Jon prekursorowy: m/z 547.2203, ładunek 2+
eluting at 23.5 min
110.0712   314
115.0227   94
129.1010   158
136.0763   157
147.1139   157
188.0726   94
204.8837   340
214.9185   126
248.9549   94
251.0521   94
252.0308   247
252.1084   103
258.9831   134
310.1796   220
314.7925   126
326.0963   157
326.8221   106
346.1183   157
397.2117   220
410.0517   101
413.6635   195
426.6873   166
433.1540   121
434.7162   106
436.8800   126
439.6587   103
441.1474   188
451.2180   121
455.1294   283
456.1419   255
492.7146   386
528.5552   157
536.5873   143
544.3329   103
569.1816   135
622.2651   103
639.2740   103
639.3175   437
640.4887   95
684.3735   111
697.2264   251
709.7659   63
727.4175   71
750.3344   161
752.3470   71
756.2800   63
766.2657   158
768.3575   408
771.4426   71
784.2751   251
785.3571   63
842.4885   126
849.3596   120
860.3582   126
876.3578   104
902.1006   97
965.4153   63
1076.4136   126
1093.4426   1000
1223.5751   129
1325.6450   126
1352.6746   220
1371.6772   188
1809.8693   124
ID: (fo)-C(cam)HEGGQSYK
Estimated confidence: 90%
Cleavages seen: 6 of 8
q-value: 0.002
Observed mass: 1092.426 Da
Order not fixed by the main ion series: C1-H2
Labelled peaks:
110.0712   314 Imm-H
115.0227   94 ?
129.1010   158 ?
136.0763   157 Imm-Y
147.1139   157 y1+
188.0726   94 ?
204.8837   340 ?
214.9185   126 ?
248.9549   94 ?
251.0521   94 ?
252.0308   247 ?
252.1084   103 ?
258.9831   134 ?
310.1796   220 y2+
314.7925   126 ?
326.0963   157 b2+
326.8221   106 ?
346.1183   157 ?
397.2117   220 y3+
410.0517   101 ?
413.6635   195 ?
426.6873   166 ?
433.1540   121 ?
434.7162   106 ?
436.8800   126 ?
439.6587   103 ?
441.1474   188 ?
451.2180   121 ?
455.1294   283 ?
456.1419   255 ?
492.7146   386 ?
528.5552   157 ?
536.5873   143 ?
544.3329   103 ?
569.1816   135 b5+
622.2651   103 ?
639.2740   103 ?
639.3175   437 y6+
640.4887   95 ?
684.3735   111 ?
697.2264   251 ?
709.7659   63 ?
727.4175   71 ?
750.3344   161 ?
752.3470   71 ?
756.2800   63 a7+
766.2657   158 b7-H2O+
768.3575   408 y7+
771.4426   71 ?
784.2751   251 b7+
785.3571   63 ?
842.4885   126 ?
849.3596   120 ?
860.3582   126 ?
876.3578   104 ?
902.1006   97 ?
965.4153   63 ?
1076.4136   126 ?
1093.4426   1000 p+
1223.5751   129 ?
1325.6450   126 ?
1352.6746   220 ?
1371.6772   188 ?
1809.8693   124 ?

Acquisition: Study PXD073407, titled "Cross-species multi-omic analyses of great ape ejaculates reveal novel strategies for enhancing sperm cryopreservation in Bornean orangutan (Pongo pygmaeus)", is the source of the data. Species in the dataset: Pan troglodytes and Pongo pygmaeus. Conditions of this sample: material: seminal plasma. Proteins were proteolysed with trypsin. Acquisition instrument: Orbitrap Fusion.